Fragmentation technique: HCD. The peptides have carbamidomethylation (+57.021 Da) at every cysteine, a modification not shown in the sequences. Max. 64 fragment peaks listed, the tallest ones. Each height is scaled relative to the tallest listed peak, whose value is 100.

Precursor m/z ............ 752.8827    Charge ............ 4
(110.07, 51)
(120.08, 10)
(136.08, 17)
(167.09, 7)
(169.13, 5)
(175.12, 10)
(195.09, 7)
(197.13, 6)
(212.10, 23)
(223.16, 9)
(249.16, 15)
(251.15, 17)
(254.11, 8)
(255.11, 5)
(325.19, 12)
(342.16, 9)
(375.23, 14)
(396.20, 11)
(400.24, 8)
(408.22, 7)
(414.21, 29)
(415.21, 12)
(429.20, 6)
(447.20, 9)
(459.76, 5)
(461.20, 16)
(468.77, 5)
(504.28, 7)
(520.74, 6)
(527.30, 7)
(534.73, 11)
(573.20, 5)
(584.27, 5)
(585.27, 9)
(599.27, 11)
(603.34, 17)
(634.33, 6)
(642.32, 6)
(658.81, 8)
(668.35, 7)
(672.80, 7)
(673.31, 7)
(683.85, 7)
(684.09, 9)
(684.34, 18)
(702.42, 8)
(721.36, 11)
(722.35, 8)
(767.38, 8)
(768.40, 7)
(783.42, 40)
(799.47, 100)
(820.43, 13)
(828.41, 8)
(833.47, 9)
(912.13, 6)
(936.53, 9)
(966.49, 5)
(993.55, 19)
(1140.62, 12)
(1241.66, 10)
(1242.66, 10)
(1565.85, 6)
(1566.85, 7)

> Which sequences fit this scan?
YLHLDVM(+15.99)DGHFVPNITFGHPVVESLR (99%)

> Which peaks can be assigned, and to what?
175.12: y1
375.23: y3
504.28: y4
603.34: y5
702.42: y6
799.47: y7
400.24: y7 2+
936.53: y8
468.77: y8 2+
993.55: y9
1140.62: y10
1241.66: y11
1565.85: y14
783.42: y14 2+
683.85: y24 4+
414.21: b3
527.30: b4
642.32: b5
599.27: b10 2+
672.80: b11 2+
722.35: b12 2+
459.76: y8-H2O 2+
396.20: b3-H2O
249.16: a2
167.09: int(GH-CO)
169.13: int(VP-CO)
195.09: int(GH)
197.13: int(VP)
212.10: int(PN)
223.16: int(LH-CO)
251.15: int(LH)
325.19: int(PNI)
342.16: int(GHF)
110.07: Imm-H
120.08: Imm-F
136.08: Imm-Y
684.09: y24 4+ 13C
684.34: y24 4+ 13C2
1242.66: y11 13C
1566.85: y14 13C